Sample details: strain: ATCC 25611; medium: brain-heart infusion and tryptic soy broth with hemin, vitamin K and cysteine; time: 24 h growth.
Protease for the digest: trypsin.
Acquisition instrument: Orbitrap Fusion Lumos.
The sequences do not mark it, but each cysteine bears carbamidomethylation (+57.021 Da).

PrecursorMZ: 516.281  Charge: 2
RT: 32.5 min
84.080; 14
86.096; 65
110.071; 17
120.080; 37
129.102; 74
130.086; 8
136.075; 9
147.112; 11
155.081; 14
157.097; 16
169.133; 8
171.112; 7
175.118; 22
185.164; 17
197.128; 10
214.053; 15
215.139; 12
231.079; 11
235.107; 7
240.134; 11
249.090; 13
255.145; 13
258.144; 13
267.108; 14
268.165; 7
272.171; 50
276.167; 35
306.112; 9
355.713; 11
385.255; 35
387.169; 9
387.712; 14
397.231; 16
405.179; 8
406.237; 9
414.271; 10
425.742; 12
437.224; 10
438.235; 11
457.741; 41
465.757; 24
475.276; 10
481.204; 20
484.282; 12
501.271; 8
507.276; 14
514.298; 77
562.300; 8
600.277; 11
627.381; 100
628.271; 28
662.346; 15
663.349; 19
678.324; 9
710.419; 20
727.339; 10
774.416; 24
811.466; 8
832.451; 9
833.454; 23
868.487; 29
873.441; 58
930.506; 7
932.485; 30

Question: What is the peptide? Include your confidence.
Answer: VGTM(+15.99)IEIPR, 0.99

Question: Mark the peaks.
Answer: [(86.10, "imm(L/I)"), (129.10, "a2"), (157.10, "b2"), (175.12, "y1"), (231.08, "int TM(+15.99)-H2O"), (240.13, "b3-H2O"), (249.09, "int TM(+15.99)"), (255.15, "y2-NH3"), (258.14, "b3"), (272.17, "y2"), (306.11, "int GTM(+15.99)"), (355.71, "y6-CH4SO++"), (385.26, "y3"), (387.17, "b4-H2O"), (387.71, "y6++"), (405.18, "b4"), (406.24, "y7-CH4SO++"), (438.24, "y7++"), (457.74, "y8-H2O++"), (484.28, "precursor-CH4SO++"), (507.28, "precursor-H2O++"), (514.30, "y4"), (627.38, "y5"), (710.42, "y6-CH4SO"), (774.42, "y6"), (811.47, "y7-CH4SO"), (868.49, "y8-CH4SO"), (932.49, "y8")]
Probable co-eluting peptide: HEVDFVLAFKPTEKNER [z=4] - b2 267.11, b4 481.20, b5 628.27, b6 727.34, y7 873.44